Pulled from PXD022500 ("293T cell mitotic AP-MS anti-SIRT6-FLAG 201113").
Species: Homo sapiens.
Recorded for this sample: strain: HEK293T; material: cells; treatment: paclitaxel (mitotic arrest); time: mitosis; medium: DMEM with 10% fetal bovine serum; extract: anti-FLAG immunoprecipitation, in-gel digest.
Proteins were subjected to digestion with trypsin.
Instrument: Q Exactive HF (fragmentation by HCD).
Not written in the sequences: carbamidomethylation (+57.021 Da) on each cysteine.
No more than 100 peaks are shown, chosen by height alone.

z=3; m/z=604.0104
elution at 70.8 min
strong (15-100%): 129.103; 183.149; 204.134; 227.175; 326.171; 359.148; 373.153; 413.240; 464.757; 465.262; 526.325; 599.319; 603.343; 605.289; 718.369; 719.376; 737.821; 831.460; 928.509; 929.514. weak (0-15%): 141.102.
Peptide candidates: {"WADLLLVAPLDANTLGK": "90%"}
PTMs: none
Chemical formula: C84H136N20O24
Monoisotopic mass: 1809.0036 Da
Precursor error: +3.2 ppm
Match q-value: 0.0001
Source protein: Phosphopantothenoylcysteine decarboxylase (PPCDC, Q96CD2)
Protein positions: 94-110
Taxon: Homo sapiens
Precursor neutral mass: 1809.009 Da
Order not shown by the fragments: W1-D3, L6-A8, D11-L15, G16-K17
Labelled peaks: y1-18 (129.103), y2 (204.134), int(LL) (227.175), int(PLD) (326.171), b3 (373.153), int(ADLL) (413.240), y9(2+) (464.757), y9(2+)+i (465.262), b5 (599.319), y7 (718.369), y7+i (719.376), y8 (831.460), y9 (928.509), y9+i (929.514)